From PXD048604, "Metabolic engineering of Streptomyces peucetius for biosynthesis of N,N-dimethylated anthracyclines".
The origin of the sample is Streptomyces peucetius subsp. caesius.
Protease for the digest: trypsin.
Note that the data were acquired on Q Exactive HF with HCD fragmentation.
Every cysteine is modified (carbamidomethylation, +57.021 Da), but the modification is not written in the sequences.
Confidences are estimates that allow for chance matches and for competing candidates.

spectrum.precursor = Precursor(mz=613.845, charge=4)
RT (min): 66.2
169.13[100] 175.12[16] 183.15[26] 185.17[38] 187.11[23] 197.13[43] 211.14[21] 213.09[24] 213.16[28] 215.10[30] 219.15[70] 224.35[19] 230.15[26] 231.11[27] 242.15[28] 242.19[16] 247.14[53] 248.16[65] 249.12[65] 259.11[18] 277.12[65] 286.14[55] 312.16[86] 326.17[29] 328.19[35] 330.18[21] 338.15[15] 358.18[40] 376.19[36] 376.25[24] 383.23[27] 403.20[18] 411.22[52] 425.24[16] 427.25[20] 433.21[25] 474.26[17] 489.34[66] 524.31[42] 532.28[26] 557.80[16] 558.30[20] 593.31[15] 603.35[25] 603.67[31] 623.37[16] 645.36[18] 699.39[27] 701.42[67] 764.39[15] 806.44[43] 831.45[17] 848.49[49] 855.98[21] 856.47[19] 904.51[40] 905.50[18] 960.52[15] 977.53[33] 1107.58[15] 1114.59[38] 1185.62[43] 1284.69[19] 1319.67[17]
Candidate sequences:
  GVEFVLPVDVLVAHEFPDLKTK - secure, 99%
Chemical formula: C116H182N26O32
Theoretical neutral mass: 2451.3413 Da
Share of listed intensity explained: 56%
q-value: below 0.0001
Precursor neutral mass: 2451.351 Da
Residues the ladder does not order: G1-E3, D9-V10, P17-D18, T21-K22
Peak annotations: 230.15 -> y_2-H2O, 248.16 -> y_2, 286.14 -> b_3, 312.16 -> int PVD, 326.17 -> int PDL, 328.19 -> int DVL, 338.15 -> int AHE, 358.18 -> int VEF-H2O, 376.19 -> int VEF, 376.25 -> y_3, 411.22 -> int PVDV, 425.24 -> int LPVD, 427.25 -> int VDVL, 433.21 -> b_4, 489.34 -> y_4, 524.31 -> int PVDVL, 532.28 -> b_5, 557.80 -> y_9++, 558.30 -> y_9++ isotope, 593.31 -> y_10++, 603.35 -> y_16+++, 623.37 -> int PVDVLV, 645.36 -> b_6, 699.39 -> y_12++, 701.42 -> y_6, 806.44 -> y_14++, 831.45 -> y_7-NH3, 848.49 -> y_7, 855.98 -> y_15++, 904.51 -> y_16++, 960.52 -> y_8-NH3, 977.53 -> y_8, 1114.59 -> y_9, 1185.62 -> y_10, 1284.69 -> y_11